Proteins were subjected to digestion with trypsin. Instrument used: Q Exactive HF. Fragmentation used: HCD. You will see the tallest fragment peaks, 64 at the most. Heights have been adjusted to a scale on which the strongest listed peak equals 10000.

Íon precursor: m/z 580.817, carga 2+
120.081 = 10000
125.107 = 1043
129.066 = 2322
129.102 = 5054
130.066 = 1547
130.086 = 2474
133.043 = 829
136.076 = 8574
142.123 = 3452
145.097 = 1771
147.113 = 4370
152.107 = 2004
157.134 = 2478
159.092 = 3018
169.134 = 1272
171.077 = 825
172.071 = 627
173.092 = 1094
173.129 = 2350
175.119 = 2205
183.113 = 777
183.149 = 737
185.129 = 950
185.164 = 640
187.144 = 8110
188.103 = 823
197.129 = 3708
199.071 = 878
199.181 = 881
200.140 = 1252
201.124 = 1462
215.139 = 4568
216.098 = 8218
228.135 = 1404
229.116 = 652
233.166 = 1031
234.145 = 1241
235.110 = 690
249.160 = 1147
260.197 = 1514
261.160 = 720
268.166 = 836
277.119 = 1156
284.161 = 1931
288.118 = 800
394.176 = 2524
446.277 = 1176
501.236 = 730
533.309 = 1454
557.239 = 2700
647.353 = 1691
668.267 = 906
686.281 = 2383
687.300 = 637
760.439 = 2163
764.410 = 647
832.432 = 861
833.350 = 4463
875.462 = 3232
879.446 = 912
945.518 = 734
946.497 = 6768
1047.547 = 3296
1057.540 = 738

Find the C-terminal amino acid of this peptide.
K, lysine.

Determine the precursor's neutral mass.
The m/z less the proton mass (1.00728), all multiplied by 2, is 1159.619 Da.

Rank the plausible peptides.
{"LTADLNSWLK": "confident"}

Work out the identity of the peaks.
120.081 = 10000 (unassigned)
125.107 = 1043 (unassigned)
129.066 = 2322 (unassigned)
129.102 = 5054 (y(1)-H2O+)
130.066 = 1547 (unassigned)
130.086 = 2474 (y(1)-NH3+)
133.043 = 829 (unassigned)
136.076 = 8574 (unassigned)
142.123 = 3452 (unassigned)
145.097 = 1771 (unassigned)
147.113 = 4370 (y(1)+)
152.107 = 2004 (unassigned)
157.134 = 2478 (unassigned)
159.092 = 3018 (immonium W)
169.134 = 1272 (unassigned)
171.077 = 825 (unassigned)
172.071 = 627 (unassigned)
173.092 = 1094 (unassigned)
173.129 = 2350 (unassigned)
175.119 = 2205 (unassigned)
183.113 = 777 (unassigned)
183.149 = 737 (unassigned)
185.129 = 950 (unassigned)
185.164 = 640 (unassigned)
187.144 = 8110 (a(2)+)
188.103 = 823 (unassigned)
197.129 = 3708 (b(2)-H2O+)
199.071 = 878 (unassigned)
199.181 = 881 (unassigned)
200.140 = 1252 (unassigned)
201.124 = 1462 (unassigned)
215.139 = 4568 (b(2)+)
216.098 = 8218 (unassigned)
228.135 = 1404 (unassigned)
229.116 = 652 (unassigned)
233.166 = 1031 (unassigned)
234.145 = 1241 (unassigned)
235.110 = 690 (unassigned)
249.160 = 1147 (unassigned)
260.197 = 1514 (y(2)+)
261.160 = 720 (unassigned)
268.166 = 836 (b(3)-H2O+)
277.119 = 1156 (unassigned)
284.161 = 1931 (unassigned)
288.118 = 800 (internal TAD)
394.176 = 2524 (unassigned)
446.277 = 1176 (y(3)+)
501.236 = 730 (unassigned)
533.309 = 1454 (y(4)+)
557.239 = 2700 (unassigned)
647.353 = 1691 (y(5)+)
668.267 = 906 (unassigned)
686.281 = 2383 (unassigned)
687.300 = 637 (unassigned)
760.439 = 2163 (y(6)+)
764.410 = 647 (unassigned)
832.432 = 861 (unassigned)
833.350 = 4463 (unassigned)
875.462 = 3232 (y(7)+)
879.446 = 912 (unassigned)
945.518 = 734 (unassigned)
946.497 = 6768 (y(8)+)
1047.547 = 3296 (y(9)+)
1057.540 = 738 (unassigned)

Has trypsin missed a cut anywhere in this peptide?
No site was missed.

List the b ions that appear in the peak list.
b2.

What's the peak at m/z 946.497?
m/z: 946.497 | Ion: y(8)+ | Description: the last 8 residues (ADLNSWLK), charge 1+